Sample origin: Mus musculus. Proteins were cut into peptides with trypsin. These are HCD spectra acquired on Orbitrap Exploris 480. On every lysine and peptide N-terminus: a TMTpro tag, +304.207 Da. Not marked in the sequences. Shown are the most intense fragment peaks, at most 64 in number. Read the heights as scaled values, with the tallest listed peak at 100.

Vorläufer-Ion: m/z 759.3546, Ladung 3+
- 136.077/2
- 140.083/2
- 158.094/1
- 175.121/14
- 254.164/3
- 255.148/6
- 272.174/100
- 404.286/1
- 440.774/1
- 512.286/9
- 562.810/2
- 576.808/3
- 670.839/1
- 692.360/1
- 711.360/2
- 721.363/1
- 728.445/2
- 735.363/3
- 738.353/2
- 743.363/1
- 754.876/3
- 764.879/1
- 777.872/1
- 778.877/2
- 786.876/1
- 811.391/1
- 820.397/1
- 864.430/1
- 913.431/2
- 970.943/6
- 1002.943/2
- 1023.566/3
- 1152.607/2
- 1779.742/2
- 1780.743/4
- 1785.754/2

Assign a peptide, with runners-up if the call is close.
1. VRGQYDEMGESM[+15.9949]ADDPR: highly likely
2. VRGQYDEM[+15.9949]GESMADDPR: less likely

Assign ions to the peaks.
[(136.08, "imm(Y)"), (158.09, "y(1)-NH3"), (175.12, "y(1)"), (254.16, "y(2)-H2O"), (255.15, "y(2)-NH3"), (272.17, "y(2)"), (404.29, "b(1)"), (512.29, "b(6)++"), (576.81, "b(7)++"), (670.84, "b(9)++"), (728.45, "b(4)-NH3"), (735.36, "b(10)++"), (778.88, "b(11)++"), (1002.94, "b(15)++"), (1023.57, "b(6)"), (1152.61, "b(7)")]